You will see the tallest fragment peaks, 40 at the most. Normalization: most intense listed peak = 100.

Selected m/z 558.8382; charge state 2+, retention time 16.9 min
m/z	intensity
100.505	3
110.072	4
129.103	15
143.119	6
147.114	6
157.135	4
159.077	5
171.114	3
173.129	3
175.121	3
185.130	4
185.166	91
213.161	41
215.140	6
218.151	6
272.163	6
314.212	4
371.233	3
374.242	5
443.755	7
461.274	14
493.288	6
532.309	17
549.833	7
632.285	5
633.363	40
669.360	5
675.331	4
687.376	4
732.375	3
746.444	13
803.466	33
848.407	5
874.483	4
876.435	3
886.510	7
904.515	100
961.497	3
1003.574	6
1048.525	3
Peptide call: LVTGLTASGVAK
Posterior probability: 0.99
Formula: C49H89N13O16; Calculated monoisotopic mass: 1115.6550 Da; Precursor error: +6.1 ppm; Intensity explained: 87%; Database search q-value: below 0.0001; Species: Acididesulfobacillus acetoxydans; Observed mass: 1115.662 Da
Peak annotations: y1+ +K = 147.114, y2+ +A = 218.151, y4+ +GV = 374.242, y5+ +S = 461.274, y6+ +A = 532.309, y7+ +T = 633.363, y8+ +L = 746.444, y9+ +G = 803.466, y10+ +T = 904.515, b2+ +LV = 213.161, b3+ +T = 314.212, b4+ +G = 371.233, y1-H2O+ = 129.103, y10-H2O+ = 886.510, y10-H2O++ = 443.755, y11-H2O++ = 493.288, a2+ = 185.166, prec-H2O++ = 549.833, int GL-CO = 143.119, int TG = 159.077, int GL = 171.114, int LT = 215.140, int TGL = 272.163

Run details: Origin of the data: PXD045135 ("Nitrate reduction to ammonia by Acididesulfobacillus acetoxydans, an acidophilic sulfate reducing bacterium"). Taxonomy: Acididesulfobacillus acetoxydans. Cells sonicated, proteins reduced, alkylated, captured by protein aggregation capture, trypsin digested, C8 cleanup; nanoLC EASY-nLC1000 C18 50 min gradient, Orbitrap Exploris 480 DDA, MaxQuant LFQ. Recorded for this sample: strain: DSM 29876; material: cells; medium: anoxic basal medium with glycerol and yeast extract; time: mid-exponential phase; treatment: nitrate as electron acceptor (20 mM nitrate). Digestion: trypsin. The spectra come from Orbitrap Exploris 480, and fragmentation was by HCD.